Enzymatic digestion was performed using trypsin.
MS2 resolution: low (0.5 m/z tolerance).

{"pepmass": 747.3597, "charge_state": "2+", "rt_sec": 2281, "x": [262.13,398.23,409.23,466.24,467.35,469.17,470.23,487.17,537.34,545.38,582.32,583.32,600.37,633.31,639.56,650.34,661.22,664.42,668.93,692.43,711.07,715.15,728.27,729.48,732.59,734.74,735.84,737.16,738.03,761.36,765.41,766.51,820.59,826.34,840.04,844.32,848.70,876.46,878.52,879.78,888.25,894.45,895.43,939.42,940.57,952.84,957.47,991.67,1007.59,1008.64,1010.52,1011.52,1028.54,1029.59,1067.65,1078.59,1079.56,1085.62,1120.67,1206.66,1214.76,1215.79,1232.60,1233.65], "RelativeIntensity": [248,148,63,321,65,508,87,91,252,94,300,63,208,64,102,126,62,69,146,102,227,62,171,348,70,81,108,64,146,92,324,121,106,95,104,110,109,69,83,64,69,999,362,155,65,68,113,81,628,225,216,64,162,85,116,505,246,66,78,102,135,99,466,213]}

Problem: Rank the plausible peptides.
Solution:
#1 ESAQAIEDLAGFKD	0.99

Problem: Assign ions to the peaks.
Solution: 262.13 [y2], 409.23 [y3], 466.24 [y4], 537.34 [y5], 650.34 [y6], 765.41 [y7], 894.45 [y8], 1007.59 [y9], 1078.59 [y10], 1206.66 [y11], 639.56 [y12^2+], 487.17 [b5], 600.37 [b6], 729.48 [b7], 844.32 [b8], 957.47 [b9], 1028.54 [b10], 1085.62 [b11], 1232.60 [b12], 633.31 [y6-NH3], 876.46 [y8-H2O], 398.23 [b4-H2O], 469.17 [b5-H2O], 582.32 [b6-H2O], 826.34 [b8-H2O], 939.42 [b9-H2O], 1010.52 [b10-H2O], 467.35 [y4 iso1], 766.51 [y7 iso1], 895.43 [y8 iso1], 1008.64 [y9 iso1], 1029.59 [b10 iso1], 1079.56 [y10 iso1], 1233.65 [b12 iso1]

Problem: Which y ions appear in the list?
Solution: y2, y3, y4, y5, y6, y7, y8, y9, y10, y11 and y12.

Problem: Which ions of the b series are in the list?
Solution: b5, b6, b7, b8, b9, b10, b11 and b12.